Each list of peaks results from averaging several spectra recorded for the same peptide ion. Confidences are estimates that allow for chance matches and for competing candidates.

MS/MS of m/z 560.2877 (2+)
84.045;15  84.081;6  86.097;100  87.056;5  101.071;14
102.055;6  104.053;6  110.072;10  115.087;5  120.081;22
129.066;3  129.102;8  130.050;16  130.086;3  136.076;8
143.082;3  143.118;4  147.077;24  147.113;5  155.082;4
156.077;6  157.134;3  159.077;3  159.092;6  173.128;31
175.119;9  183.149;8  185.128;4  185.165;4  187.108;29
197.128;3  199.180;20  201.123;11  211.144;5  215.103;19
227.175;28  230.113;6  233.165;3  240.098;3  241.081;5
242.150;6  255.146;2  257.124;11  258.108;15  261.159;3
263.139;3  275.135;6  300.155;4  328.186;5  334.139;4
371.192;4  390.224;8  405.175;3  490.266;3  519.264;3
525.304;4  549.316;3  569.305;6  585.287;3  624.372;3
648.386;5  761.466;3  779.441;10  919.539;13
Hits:
#1 DVIADAFLQQ (0.99)
Modified residues: none | Elemental formula: C50H78N12O17 | Monoisotopic mass: 1118.5608 Da | Share of listed intensity explained: 53% | Order not fixed by the main ion series: D1-V2, A4-A6, F7-L8
Labelled peaks: imm. Q-NH3 at 84.045; imm. L/I at 86.097; imm. Q at 101.071; imm. F at 120.081; y1-H2O+ at 129.066; y1-NH3+ at 130.050; y1+ at 147.077; int IA-CO at 157.134; int IA at 185.128; a2+ at 187.108; b2+ at 215.103; int FL-CO at 233.165; int LQ at 242.150; y2-H2O+ at 257.124; y2-NH3+ at 258.108; int FL at 261.159; y2+ at 275.135; int IAD at 300.155; b3+ at 328.186; int DAF at 334.139; y3-NH3+ at 371.192; int ADAF at 405.175; b6+ at 585.287

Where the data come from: The sample was prepared from Escherichia coli. The fragments were produced by HCD.